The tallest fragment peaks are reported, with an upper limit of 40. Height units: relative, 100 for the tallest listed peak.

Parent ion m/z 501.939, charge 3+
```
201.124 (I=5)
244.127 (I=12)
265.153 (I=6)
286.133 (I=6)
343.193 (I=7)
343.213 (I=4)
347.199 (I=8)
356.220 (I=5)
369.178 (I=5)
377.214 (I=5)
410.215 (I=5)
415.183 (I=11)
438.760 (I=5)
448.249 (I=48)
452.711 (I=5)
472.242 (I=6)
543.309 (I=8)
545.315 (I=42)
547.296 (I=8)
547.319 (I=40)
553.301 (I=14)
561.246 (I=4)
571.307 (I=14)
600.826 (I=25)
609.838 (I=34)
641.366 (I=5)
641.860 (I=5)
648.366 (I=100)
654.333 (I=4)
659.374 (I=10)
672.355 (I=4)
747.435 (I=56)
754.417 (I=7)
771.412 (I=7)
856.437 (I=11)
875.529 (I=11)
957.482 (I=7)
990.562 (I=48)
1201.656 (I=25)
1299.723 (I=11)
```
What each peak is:
| m/z | ion |
|---|---|
| 347.20 | y3 |
| 448.25 | y4 |
| 547.32 | y5 |
| 648.37 | y6 |
| 747.44 | y7 |
| 875.53 | y8 |
| 990.56 | y9 |
| 545.32 | y10++ |
| 609.84 | y11++ |
| 659.37 | y12++ |
| 415.18 | b4 |
| 856.44 | b8 |
| 957.48 | b9 |
| 265.15 | y5-H2O++ |
| 1201.66 | y11-NH3 |
| 600.83 | y11-H2O++ |
| 1299.72 | y12-H2O |
| 201.12 | int. VT |
| 244.13 | int. DK |
| 472.24 | int. EVDK |
Likeliest peptide: DAVEVDKVTVTATR [99%]
Calculated mass: 1502.7940 Da | Source protein: TonB-dependent outer membrane channel HutA (hutA, A0A0H3CA06) | Protein positions: 32-45 | Precursor neutral mass: 1502.795 Da | Specificity: one end was not made by the enzyme | Order not shown by the fragments: D1-A2, A12-R14

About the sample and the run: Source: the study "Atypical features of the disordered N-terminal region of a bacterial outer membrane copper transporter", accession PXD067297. The sample is from Caulobacter vibrioides NA1000. Proteins were subjected to digestion with trypsin. The mass spectrometer was timsTOF Pro.